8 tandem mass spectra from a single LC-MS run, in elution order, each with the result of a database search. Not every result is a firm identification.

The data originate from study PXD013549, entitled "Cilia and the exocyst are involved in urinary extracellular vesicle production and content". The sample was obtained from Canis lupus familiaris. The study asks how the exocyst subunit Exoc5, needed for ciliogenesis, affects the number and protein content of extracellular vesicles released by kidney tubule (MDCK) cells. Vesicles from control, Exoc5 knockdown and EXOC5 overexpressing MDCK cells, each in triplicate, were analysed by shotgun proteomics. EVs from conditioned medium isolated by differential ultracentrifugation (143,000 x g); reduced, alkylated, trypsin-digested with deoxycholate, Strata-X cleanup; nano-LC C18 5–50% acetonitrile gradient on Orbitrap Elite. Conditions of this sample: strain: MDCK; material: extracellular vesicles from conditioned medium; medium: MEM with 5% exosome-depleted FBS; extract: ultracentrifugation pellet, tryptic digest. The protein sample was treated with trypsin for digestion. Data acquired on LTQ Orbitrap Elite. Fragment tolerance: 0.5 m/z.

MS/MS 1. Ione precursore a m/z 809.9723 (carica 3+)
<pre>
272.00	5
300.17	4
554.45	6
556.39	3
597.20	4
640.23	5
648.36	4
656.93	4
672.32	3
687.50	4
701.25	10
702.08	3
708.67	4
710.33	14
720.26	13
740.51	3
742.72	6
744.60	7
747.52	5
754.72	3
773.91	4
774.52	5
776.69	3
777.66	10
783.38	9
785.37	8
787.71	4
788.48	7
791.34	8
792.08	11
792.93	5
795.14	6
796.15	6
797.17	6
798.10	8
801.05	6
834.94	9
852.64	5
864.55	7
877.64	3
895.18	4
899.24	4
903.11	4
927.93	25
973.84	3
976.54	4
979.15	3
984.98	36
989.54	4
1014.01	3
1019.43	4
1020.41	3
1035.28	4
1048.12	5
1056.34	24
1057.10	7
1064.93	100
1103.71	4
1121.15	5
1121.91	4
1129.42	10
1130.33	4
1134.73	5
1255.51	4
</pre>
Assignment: [Carbamidomethyl]-LEC[Carbamidomethyl]NGENDC[Carbamidomethyl]GDNSDERNC[Carbamidomethyl]GR (prob. 80%); else anything else (prob. 20%)
Peak labels:
<pre>
272.00	5 (none)
300.17	4 (b_2)
554.45	6 (none)
556.39	3 (none)
597.20	4 (none)
640.23	5 (y_11 2+)
648.36	4 (none)
656.93	4 (none)
672.32	3 (none)
687.50	4 (none)
701.25	10 (none)
702.08	3 (none)
708.67	4 (none)
710.33	14 (y_18 3+)
720.26	13 (y_12 2+)
740.51	3 (none)
742.72	6 (none)
744.60	7 (none)
747.52	5 (none)
754.72	3 (none)
773.91	4 (none)
774.52	5 (none)
776.69	3 (none)
777.66	10 (y_13 2+)
783.38	9 (none)
785.37	8 (none)
787.71	4 (none)
788.48	7 (none)
791.34	8 (y_6)
792.08	11 (none)
792.93	5 (none)
795.14	6 (none)
796.15	6 (none)
797.17	6 (none)
798.10	8 (none)
801.05	6 (none)
834.94	9 (y_14 2+)
852.64	5 (none)
864.55	7 (none)
877.64	3 (none)
895.18	4 (none)
899.24	4 (none)
903.11	4 (none)
927.93	25 (y_16 2+)
973.84	3 (none)
976.54	4 (none)
979.15	3 (none)
984.98	36 (y_17 2+)
989.54	4 (b_8)
1014.01	3 (none)
1019.43	4 (none)
1020.41	3 (none)
1035.28	4 (none)
1048.12	5 (none)
1056.34	24 (y_18-NH3 2+ or y_18-H2O 2+)
1057.10	7 (none)
1064.93	100 (y_18 2+)
1103.71	4 (none)
1121.15	5 (none)
1121.91	4 (none)
1129.42	10 (y_19 2+)
1130.33	4 (none)
1134.73	5 (none)
1255.51	4 (none)
</pre>

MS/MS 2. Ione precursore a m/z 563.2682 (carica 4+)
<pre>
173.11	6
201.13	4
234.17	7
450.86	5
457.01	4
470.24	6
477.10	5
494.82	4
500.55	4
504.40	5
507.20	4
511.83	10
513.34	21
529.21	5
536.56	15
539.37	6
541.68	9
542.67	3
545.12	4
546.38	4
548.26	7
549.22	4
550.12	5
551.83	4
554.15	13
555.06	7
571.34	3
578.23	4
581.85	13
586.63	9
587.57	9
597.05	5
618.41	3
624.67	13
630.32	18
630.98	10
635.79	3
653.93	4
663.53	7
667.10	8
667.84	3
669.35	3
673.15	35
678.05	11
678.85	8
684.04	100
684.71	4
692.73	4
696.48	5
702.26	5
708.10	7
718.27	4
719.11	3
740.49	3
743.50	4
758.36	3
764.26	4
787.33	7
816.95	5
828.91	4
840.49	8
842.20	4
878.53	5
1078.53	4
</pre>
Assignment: none found

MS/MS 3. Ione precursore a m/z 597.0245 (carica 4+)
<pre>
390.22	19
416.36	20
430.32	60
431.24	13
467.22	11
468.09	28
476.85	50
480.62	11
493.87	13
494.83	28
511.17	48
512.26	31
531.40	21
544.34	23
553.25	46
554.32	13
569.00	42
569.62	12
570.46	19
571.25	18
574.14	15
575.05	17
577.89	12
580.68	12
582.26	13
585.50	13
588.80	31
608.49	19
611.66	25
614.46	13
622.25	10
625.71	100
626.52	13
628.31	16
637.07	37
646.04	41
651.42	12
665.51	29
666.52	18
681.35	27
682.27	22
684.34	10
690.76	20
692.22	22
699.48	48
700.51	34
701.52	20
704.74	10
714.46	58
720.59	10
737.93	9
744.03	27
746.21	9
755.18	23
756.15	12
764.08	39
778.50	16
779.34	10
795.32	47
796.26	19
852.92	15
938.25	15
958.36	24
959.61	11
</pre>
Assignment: RPGAEPGH[Carbamidomethyl]EGSTGHYNQYSQR (prob. 65%); else anything else (prob. 35%)
Peak labels:
<pre>
390.22	19 (y_3)
416.36	20 (none)
430.32	60 (b_8 2+)
431.24	13 (none)
467.22	11 (none)
468.09	28 (none)
476.85	50 (b_14 3+)
480.62	11 (none)
493.87	13 (none)
494.83	28 (b_9 2+)
511.17	48 (b_5)
512.26	31 (none)
531.40	21 (none)
544.34	23 (none)
553.25	46 (y_4)
554.32	13 (y_4 M+1)
569.00	42 (b_16 3+)
569.62	12 (none)
570.46	19 (none)
571.25	18 (none)
574.14	15 (none)
575.05	17 (none)
577.89	12 (none)
580.68	12 (none)
582.26	13 (none)
585.50	13 (none)
588.80	31 (none)
608.49	19 (none)
611.66	25 (none)
614.46	13 (none)
622.25	10 (none)
625.71	100 (y_16 3+)
626.52	13 (none)
628.31	16 (none)
637.07	37 (none)
646.04	41 (b_13 2+)
651.42	12 (none)
665.51	29 (none)
666.52	18 (none)
681.35	27 (y_5)
682.27	22 (none)
684.34	10 (none)
690.76	20 (none)
692.22	22 (none)
699.48	48 (y_12 2+)
700.51	34 (none)
701.52	20 (none)
704.74	10 (none)
714.46	58 (b_14 2+)
720.59	10 (none)
737.93	9 (none)
744.03	27 (none)
746.21	9 (none)
755.18	23 (none)
756.15	12 (none)
764.08	39 (y_13 2+)
778.50	16 (none)
779.34	10 (none)
795.32	47 (y_6)
796.26	19 (y_6 M+1)
852.92	15 (b_16 2+)
938.25	15 (none)
958.36	24 (y_7)
959.61	11 (none)
</pre>

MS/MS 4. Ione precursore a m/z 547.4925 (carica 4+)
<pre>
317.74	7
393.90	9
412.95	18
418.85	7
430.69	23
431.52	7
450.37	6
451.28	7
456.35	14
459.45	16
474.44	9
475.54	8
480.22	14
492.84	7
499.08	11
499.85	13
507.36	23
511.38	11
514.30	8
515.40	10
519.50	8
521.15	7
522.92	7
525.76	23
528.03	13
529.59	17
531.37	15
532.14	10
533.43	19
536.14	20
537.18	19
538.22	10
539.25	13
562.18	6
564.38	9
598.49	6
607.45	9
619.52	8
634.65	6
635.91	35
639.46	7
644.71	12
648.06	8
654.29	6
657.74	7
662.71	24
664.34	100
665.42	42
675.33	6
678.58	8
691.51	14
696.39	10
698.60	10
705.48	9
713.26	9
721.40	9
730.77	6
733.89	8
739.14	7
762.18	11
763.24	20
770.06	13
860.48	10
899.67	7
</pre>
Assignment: [Carbamidomethyl]-KGEDEDKGPPC[Carbamidomethyl]GPVNC[Carbamidomethyl]NEK (prob. 25%); else K[Carbamidomethyl]GEDEDKGPPC[Carbamidomethyl]GPVNC[Carbamidomethyl]NEK (prob. 5%); else anything else (prob. 70%)
The doubt is over which residue is modified.
Peak labels (top candidate):
<pre>
317.74	7 (none)
393.90	9 (none)
412.95	18 (none)
418.85	7 (none)
430.69	23 (none)
431.52	7 (none)
450.37	6 (none)
451.28	7 (none)
456.35	14 (none)
459.45	16 (none)
474.44	9 (none)
475.54	8 (none)
480.22	14 (none)
492.84	7 (none)
499.08	11 (none)
499.85	13 (none)
507.36	23 (b_9 2+)
511.38	11 (none)
514.30	8 (none)
515.40	10 (none)
519.50	8 (none)
521.15	7 (none)
522.92	7 (none)
525.76	23 (none)
528.03	13 (none)
529.59	17 (none)
531.37	15 (none)
532.14	10 (none)
533.43	19 (none)
536.14	20 (none)
537.18	19 (none)
538.22	10 (none)
539.25	13 (y_9 2+)
562.18	6 (none)
564.38	9 (none)
598.49	6 (none)
607.45	9 (none)
619.52	8 (none)
634.65	6 (none)
635.91	35 (b_11 2+)
639.46	7 (none)
644.71	12 (none)
648.06	8 (none)
654.29	6 (none)
657.74	7 (none)
662.71	24 (none)
664.34	100 (y_5 or b_12 2+)
665.42	42 (none)
675.33	6 (none)
678.58	8 (none)
691.51	14 (none)
696.39	10 (none)
698.60	10 (none)
705.48	9 (none)
713.26	9 (b_6-H2O or b_13 2+)
721.40	9 (none)
730.77	6 (none)
733.89	8 (none)
739.14	7 (none)
762.18	11 (none)
763.24	20 (y_6)
770.06	13 (none)
860.48	10 (y_7)
899.67	7 (none)
</pre>

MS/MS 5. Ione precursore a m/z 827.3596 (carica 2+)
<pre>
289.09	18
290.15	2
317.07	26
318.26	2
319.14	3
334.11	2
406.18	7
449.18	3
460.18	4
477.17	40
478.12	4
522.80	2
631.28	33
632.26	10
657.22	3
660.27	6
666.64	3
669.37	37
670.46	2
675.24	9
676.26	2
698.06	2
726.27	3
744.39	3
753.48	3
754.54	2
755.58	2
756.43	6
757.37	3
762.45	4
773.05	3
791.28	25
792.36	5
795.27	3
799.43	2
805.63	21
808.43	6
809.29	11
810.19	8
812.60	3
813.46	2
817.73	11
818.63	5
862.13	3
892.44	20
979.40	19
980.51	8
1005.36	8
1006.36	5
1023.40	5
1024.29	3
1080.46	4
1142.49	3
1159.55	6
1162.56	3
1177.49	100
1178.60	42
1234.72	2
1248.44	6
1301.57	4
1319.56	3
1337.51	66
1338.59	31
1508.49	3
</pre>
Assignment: [Carbamidomethyl]-C[Carbamidomethyl]VC[Carbamidomethyl]PTSTC[Carbamidomethyl]PGASATK (prob. 70%); else anything else (prob. 30%)
Peak labels:
<pre>
289.09	18 (a_2)
290.15	2 (none)
317.07	26 (b_2)
318.26	2 (none)
319.14	3 (y_3)
334.11	2 (none)
406.18	7 (y_4)
449.18	3 (a_3)
460.18	4 (y_5-NH3)
477.17	40 (y_5 or b_3)
478.12	4 (none)
522.80	2 (none)
631.28	33 (y_7)
632.26	10 (y_7 M+1)
657.22	3 (b_5-H2O)
660.27	6 (none)
666.64	3 (none)
669.37	37 (y_13 2+)
670.46	2 (none)
675.24	9 (b_5)
676.26	2 (b_5 M+1)
698.06	2 (none)
726.27	3 (none)
744.39	3 (none)
753.48	3 (none)
754.54	2 (none)
755.58	2 (none)
756.43	6 (none)
757.37	3 (none)
762.45	4 (none)
773.05	3 (none)
791.28	25 (y_8)
792.36	5 (y_8 M+1)
795.27	3 (none)
799.43	2 (none)
805.63	21 (none)
808.43	6 (none)
809.29	11 (none)
810.19	8 (none)
812.60	3 (none)
813.46	2 (none)
817.73	11 (none)
818.63	5 (none)
862.13	3 (none)
892.44	20 (y_9)
979.40	19 (y_10)
980.51	8 (y_10 M+1)
1005.36	8 (b_8-H2O)
1006.36	5 (b_8-H2O M+1)
1023.40	5 (b_8)
1024.29	3 (b_8 M+1)
1080.46	4 (y_11)
1142.49	3 (none)
1159.55	6 (none)
1162.56	3 (none)
1177.49	100 (y_12)
1178.60	42 (y_12 M+1)
1234.72	2 (none)
1248.44	6 (b_11)
1301.57	4 (none)
1319.56	3 (y_13-H2O)
1337.51	66 (y_13)
1338.59	31 (y_13 M+1)
1508.49	3 (none)
</pre>

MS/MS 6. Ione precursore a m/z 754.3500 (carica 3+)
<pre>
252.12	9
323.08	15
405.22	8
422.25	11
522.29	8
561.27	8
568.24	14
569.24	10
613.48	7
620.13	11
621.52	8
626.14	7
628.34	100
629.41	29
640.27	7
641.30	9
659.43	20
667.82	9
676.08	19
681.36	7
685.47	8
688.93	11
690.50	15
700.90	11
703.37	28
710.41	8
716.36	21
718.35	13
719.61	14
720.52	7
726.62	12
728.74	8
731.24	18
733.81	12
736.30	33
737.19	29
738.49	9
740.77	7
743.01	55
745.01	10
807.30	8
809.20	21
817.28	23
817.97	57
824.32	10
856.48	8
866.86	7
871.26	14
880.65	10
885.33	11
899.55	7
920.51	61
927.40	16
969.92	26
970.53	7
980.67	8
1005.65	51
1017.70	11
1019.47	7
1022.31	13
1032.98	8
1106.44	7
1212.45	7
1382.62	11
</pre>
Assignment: NHAVVC[Carbamidomethyl]QGC[Carbamidomethyl]H[Carbamidomethyl]NAIDPEVQR (prob. 70%); else anything else (prob. 30%)
Peak labels:
<pre>
252.12	9 (b_2)
323.08	15 (b_3)
405.22	8 (b_7 2+ or b_4-NH3)
422.25	11 (b_4)
522.29	8 (none)
561.27	8 (none)
568.24	14 (none)
569.24	10 (none)
613.48	7 (none)
620.13	11 (none)
621.52	8 (none)
626.14	7 (none)
628.34	100 (y_5)
629.41	29 (y_5 M+1)
640.27	7 (none)
641.30	9 (none)
659.43	20 (none)
667.82	9 (b_11 2+)
676.08	19 (none)
681.36	7 (b_6)
685.47	8 (none)
688.93	11 (none)
690.50	15 (none)
700.90	11 (none)
703.37	28 (b_12 2+)
710.41	8 (none)
716.36	21 (y_18 3+)
718.35	13 (none)
719.61	14 (none)
720.52	7 (none)
726.62	12 (y_12 2+)
728.74	8 (none)
731.24	18 (none)
733.81	12 (none)
736.30	33 (none)
737.19	29 (none)
738.49	9 (none)
740.77	7 (none)
743.01	55 (y_6)
745.01	10 (none)
807.30	8 (none)
809.20	21 (b_7)
817.28	23 (b_14 2+)
817.97	57 (none)
824.32	10 (none)
856.48	8 (y_7)
866.86	7 (none)
871.26	14 (y_14 2+)
880.65	10 (none)
885.33	11 (none)
899.55	7 (none)
920.51	61 (y_15 2+)
927.40	16 (y_8)
969.92	26 (y_16 2+)
970.53	7 (none)
980.67	8 (none)
1005.65	51 (y_17 2+)
1017.70	11 (none)
1019.47	7 (none)
1022.31	13 (none)
1032.98	8 (none)
1106.44	7 (none)
1212.45	7 (none)
1382.62	11 (none)
</pre>

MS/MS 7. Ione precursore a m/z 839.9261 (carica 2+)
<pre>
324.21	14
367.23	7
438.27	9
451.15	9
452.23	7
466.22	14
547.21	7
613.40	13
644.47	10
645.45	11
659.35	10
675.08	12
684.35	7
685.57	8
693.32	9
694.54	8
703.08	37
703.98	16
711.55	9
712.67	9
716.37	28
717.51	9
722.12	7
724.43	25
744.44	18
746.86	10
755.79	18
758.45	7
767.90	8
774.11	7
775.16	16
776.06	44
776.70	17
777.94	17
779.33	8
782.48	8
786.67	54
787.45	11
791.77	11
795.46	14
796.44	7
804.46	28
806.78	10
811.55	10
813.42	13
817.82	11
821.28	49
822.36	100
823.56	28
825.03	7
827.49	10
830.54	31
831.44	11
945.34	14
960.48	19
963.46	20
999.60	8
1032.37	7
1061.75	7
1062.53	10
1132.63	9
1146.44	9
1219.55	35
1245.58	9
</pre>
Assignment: PASGFSATEDAQTLRK (prob. 99%)
PTMs: none | Share of listed intensity explained: 24% | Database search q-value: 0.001 | From protein: Annexin A4 (ANXA4, P50994)
Peak labels:
<pre>
324.21	14 (none)
367.23	7 (none)
438.27	9 (none)
451.15	9 (none)
452.23	7 (none)
466.22	14 (none)
547.21	7 (b_6)
613.40	13 (none)
644.47	10 (none)
645.45	11 (y_5)
659.35	10 (none)
675.08	12 (none)
684.35	7 (none)
685.57	8 (none)
693.32	9 (none)
694.54	8 (none)
703.08	37 (none)
703.98	16 (none)
711.55	9 (none)
712.67	9 (y_13 2+)
716.37	28 (y_6)
717.51	9 (y_6 M+1)
722.12	7 (none)
724.43	25 (none)
744.44	18 (none)
746.86	10 (none)
755.79	18 (y_14 2+)
758.45	7 (none)
767.90	8 (none)
774.11	7 (none)
775.16	16 (none)
776.06	44 (none)
776.70	17 (none)
777.94	17 (none)
779.33	8 (none)
782.48	8 (y_15-H2O 2+)
786.67	54 (none)
787.45	11 (none)
791.77	11 (none)
795.46	14 (none)
796.44	7 (none)
804.46	28 (none)
806.78	10 (none)
811.55	10 (none)
813.42	13 (y_7-H2O)
817.82	11 (none)
821.28	49 (none)
822.36	100 (none)
823.56	28 (none)
825.03	7 (none)
827.49	10 (none)
830.54	31 (prec-H2O 2+)
831.44	11 (none)
945.34	14 (b_10-H2O)
960.48	19 (y_8)
963.46	20 (b_10)
999.60	8 (none)
1032.37	7 (none)
1061.75	7 (y_9)
1062.53	10 (none)
1132.63	9 (y_10)
1146.44	9 (none)
1219.55	35 (y_11)
1245.58	9 (b_13-H2O)
</pre>

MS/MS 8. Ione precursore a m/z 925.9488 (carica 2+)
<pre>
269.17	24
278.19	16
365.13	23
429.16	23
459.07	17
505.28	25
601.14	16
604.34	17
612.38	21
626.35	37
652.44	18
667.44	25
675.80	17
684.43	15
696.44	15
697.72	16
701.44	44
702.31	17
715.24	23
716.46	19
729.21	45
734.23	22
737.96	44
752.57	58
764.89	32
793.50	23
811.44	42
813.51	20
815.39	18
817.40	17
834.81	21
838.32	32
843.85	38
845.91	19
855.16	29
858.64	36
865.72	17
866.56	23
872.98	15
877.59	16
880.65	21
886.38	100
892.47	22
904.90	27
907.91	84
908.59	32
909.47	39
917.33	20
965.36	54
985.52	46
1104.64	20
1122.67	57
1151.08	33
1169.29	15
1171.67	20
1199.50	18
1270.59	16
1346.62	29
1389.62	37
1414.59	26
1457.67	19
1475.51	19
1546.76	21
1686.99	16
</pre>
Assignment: ASAFGASHHVAYFEASAK (prob. 99%)
PTMs: none | Share of listed intensity explained: 31% | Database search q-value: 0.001 | From protein: RAS related (RRAS, A0A8C0SVX7)
Peak labels:
<pre>
269.17	24 (none)
278.19	16 (none)
365.13	23 (none)
429.16	23 (none)
459.07	17 (none)
505.28	25 (y_5 or b_6)
601.14	16 (none)
604.34	17 (none)
612.38	21 (none)
626.35	37 (none)
652.44	18 (y_6)
667.44	25 (none)
675.80	17 (none)
684.43	15 (none)
696.44	15 (none)
697.72	16 (none)
701.44	44 (none)
702.31	17 (none)
715.24	23 (none)
716.46	19 (none)
729.21	45 (b_8)
734.23	22 (none)
737.96	44 (y_14 2+)
752.57	58 (none)
764.89	32 (none)
793.50	23 (none)
811.44	42 (y_15 2+)
813.51	20 (none)
815.39	18 (y_7)
817.40	17 (b_16 2+)
834.81	21 (none)
838.32	32 (none)
843.85	38 (none)
845.91	19 (none)
855.16	29 (none)
858.64	36 (none)
865.72	17 (none)
866.56	23 (none)
872.98	15 (none)
877.59	16 (none)
880.65	21 (none)
886.38	100 (y_8)
892.47	22 (none)
904.90	27 (none)
907.91	84 (none)
908.59	32 (none)
909.47	39 (none)
917.33	20 (none)
965.36	54 (b_10)
985.52	46 (y_9)
1104.64	20 (none)
1122.67	57 (y_10)
1151.08	33 (none)
1169.29	15 (none)
1171.67	20 (none)
1199.50	18 (b_12)
1270.59	16 (none)
1346.62	29 (y_12 or b_13)
1389.62	37 (none)
1414.59	26 (none)
1457.67	19 (b_14-H2O or y_14-NH3)
1475.51	19 (none)
1546.76	21 (b_15)
1686.99	16 (none)
</pre>